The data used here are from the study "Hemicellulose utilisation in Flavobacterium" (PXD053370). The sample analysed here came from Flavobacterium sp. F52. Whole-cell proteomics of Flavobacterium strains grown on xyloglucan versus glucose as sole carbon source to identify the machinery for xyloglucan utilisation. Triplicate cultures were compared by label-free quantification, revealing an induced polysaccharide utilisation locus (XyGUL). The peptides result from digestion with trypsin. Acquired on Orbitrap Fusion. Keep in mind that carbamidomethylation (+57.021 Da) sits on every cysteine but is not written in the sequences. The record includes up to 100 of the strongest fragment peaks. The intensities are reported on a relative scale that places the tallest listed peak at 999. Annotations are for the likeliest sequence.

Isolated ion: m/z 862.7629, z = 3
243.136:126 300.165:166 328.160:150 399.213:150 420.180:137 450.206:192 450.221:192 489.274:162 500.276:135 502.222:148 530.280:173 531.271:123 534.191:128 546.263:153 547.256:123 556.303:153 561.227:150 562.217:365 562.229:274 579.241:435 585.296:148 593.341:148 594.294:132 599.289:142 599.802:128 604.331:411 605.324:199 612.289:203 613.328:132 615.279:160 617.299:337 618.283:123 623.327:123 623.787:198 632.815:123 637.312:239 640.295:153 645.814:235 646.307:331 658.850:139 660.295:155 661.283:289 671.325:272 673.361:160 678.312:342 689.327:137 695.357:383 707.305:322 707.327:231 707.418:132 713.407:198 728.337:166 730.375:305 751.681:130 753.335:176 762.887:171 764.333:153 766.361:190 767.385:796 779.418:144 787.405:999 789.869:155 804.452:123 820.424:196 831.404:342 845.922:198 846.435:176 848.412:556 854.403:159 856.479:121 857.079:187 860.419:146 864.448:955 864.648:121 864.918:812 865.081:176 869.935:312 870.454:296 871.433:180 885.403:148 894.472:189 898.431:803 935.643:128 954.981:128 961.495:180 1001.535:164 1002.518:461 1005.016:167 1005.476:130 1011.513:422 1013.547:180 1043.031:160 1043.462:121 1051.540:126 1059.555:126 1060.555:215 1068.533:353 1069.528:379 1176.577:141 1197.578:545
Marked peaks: 328.160 is internal NNV | 450.206 is b4 | 561.227 is b5-H2O | 562.217 is b5-NH3 | 579.241 is b5 | 599.289 is y10(2+) | 604.331 is y5 | 660.295 is b6-H2O | 661.283 is b6-NH3 | 678.312 is b6 | 762.887 is y13(2+) | 767.385 is y6 | 831.404 is b8-NH3 | 848.412 is b8 | 857.079 is prec-NH3(3+) | 869.935 is y15(2+) | 898.431 is y7 | 954.981 is y17(2+) | 961.495 is b9 | 1011.513 is y8 | 1068.533 is y9 | 1069.528 is y9 iso1 | 1176.577 is b11 | 1197.578 is y10
Sequences that fit:
#1 TNSFEVGILTNNVEGLMYDITQK (secure, 99%)
PTMs: none | Molecular formula: C113H180N28O39S | Monoisotopic mass: 2585.2683 Da | Share of listed intensity explained: 33% | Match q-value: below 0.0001 | Neutral mass: 2585.267 Da | Order not fixed by the main ion series: T1-F4, G7-I8, N12-V13, D19-K23